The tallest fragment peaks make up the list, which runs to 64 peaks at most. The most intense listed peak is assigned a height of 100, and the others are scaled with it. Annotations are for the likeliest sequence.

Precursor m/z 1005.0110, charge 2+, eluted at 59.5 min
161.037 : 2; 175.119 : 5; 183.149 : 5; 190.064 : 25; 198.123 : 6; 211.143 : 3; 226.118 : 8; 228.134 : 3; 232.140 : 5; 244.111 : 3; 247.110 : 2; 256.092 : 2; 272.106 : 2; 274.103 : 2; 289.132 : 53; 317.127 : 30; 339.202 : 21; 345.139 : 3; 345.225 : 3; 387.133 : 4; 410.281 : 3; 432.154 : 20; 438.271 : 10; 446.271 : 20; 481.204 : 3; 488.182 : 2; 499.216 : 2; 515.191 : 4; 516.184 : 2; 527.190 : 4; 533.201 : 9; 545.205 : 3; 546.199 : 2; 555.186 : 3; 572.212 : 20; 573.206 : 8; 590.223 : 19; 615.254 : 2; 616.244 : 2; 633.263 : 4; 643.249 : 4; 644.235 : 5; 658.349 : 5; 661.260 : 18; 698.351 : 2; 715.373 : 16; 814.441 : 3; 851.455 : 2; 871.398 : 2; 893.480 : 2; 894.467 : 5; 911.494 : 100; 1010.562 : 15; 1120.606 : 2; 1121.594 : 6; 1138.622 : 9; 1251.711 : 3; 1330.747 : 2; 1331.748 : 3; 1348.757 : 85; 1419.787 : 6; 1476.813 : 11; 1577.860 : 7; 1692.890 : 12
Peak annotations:
y1	175.119
y2	232.140
y3	345.225
y4	446.271
y6	658.349
y7	715.373
y8	814.441
y9	911.494
y10	1010.562
y11	1138.622
y12	1251.711
y13	1348.757
y14	1419.787
y15	1476.813
y16	1577.860
y17	1692.890
b2	317.127
b3	432.154
b4	533.201
b5	590.223
b6	661.260
b8	871.398
y7-NH3	698.351
y9-H2O	893.480
y9-NH3	894.467
y11-H2O	1120.606
y11-NH3	1121.594
y13-H2O	1330.747
b4-H2O	515.191
b5-H2O	572.212
b6-H2O	643.249
a1	190.064
a2	289.132
a6	633.263
internal PI-CO	183.149
internal PI	211.143
internal GAP	226.118
internal QV	228.134
internal DTG-H2O	256.092
internal DTG	274.103
internal PIQ	339.202
internal DTGA	345.139
internal PIQV	438.271
Peptide: [Carbamidomethyl]-C[Carbamidomethyl]VDTGAPIQVPVGPDTLGR
Estimated probability: 60%

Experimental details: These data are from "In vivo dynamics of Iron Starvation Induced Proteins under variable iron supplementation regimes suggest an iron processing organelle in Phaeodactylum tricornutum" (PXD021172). The sample originates from Phaeodactylum tricornutum. Sample conditions: material: cells. The digestion used trypsin. Acquisition instrument: Q Exactive Plus.